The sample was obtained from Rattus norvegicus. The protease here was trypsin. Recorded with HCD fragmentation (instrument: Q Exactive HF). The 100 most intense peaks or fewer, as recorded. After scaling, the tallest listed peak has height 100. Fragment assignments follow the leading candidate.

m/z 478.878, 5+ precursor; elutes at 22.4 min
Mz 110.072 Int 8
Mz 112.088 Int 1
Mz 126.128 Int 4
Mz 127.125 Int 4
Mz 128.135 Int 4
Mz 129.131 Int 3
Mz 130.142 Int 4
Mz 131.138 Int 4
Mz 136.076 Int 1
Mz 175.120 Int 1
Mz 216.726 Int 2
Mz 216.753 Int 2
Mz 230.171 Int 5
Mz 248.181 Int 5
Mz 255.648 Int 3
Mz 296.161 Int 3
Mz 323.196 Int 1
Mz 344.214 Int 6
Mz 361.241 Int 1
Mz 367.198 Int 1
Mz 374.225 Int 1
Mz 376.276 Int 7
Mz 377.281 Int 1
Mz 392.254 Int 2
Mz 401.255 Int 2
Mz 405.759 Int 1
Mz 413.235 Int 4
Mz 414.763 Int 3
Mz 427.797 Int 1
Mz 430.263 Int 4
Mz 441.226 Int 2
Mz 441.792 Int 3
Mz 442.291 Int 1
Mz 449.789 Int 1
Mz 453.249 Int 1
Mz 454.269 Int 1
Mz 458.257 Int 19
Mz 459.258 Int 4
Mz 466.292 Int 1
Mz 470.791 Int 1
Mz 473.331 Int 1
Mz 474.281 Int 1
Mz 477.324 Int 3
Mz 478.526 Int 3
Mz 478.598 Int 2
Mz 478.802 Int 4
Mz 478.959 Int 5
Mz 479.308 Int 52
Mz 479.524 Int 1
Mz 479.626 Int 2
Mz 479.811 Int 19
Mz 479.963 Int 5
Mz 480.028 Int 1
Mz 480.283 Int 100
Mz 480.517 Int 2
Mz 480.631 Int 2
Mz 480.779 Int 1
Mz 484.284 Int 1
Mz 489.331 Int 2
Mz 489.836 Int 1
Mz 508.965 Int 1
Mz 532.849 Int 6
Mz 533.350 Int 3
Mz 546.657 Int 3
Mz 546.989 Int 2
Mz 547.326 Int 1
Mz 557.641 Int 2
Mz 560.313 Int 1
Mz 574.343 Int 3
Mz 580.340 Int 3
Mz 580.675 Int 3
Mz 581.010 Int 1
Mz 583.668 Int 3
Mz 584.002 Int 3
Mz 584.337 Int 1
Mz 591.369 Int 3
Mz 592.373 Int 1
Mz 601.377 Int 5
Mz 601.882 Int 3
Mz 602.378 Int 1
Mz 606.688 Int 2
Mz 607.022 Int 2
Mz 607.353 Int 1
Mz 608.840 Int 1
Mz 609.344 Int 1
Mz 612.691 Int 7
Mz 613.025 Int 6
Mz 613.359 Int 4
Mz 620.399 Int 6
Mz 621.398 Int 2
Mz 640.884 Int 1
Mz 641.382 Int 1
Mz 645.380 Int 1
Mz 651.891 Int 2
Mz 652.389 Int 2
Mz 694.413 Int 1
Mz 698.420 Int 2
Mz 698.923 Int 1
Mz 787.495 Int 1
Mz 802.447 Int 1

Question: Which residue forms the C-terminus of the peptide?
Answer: K (lysine).

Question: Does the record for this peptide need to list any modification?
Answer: Yes, it has a TMT 6/10/11-plex tag on the N-terminus, a TMT 6/10/11-plex tag on K12 and a TMT 6/10/11-plex tag on K15.

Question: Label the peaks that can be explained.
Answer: 376.276 y1, 620.399 y3, 489.331 y4++, 532.849 y5++, 601.377 y6++, 401.255 y6+++, 698.420 y8++, 508.965 y9+++, 546.657 y10+++, 580.340 y11+++, 612.691 y12+++, 344.214 b1, 458.257 b2, 441.226 b2-NH3, 430.263 a2, 296.161 internal PPT, 110.072 immonium H, 230.171 whole tag, 126.128 reporter ion, 127.125 reporter ion, 128.135 reporter ion, 129.131 reporter ion, 130.142 reporter ion, 131.138 reporter ion, 377.281 y1 13C, 459.258 b2 13C, 489.836 y4++ 13C, 533.350 y5++ 13C, 546.989 y10+++ 13C, 547.326 y10+++ 13C2, 580.675 y11+++ 13C, 581.010 y11+++ 13C2, 601.882 y6++ 13C, 602.378 y6++ 13C2, 613.025 y12+++ 13C, 613.359 y12+++ 13C2, 621.398 y3 13C, 698.923 y8++ 13C

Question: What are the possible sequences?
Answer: [+229.1629]-NNPPTLEGHHSK[+229.1629]PFK[+229.1629]
Posterior probability: 0.99

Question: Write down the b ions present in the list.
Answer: b1 and b2.

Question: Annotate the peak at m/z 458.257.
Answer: What appears at m/z 458.257 is b2, namely the first 2 residues (NN), charge 1+.

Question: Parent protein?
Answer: non-specific serine/threonine protein kinase (Stk25, A0A8I5ZQ80), residues 242 to 256.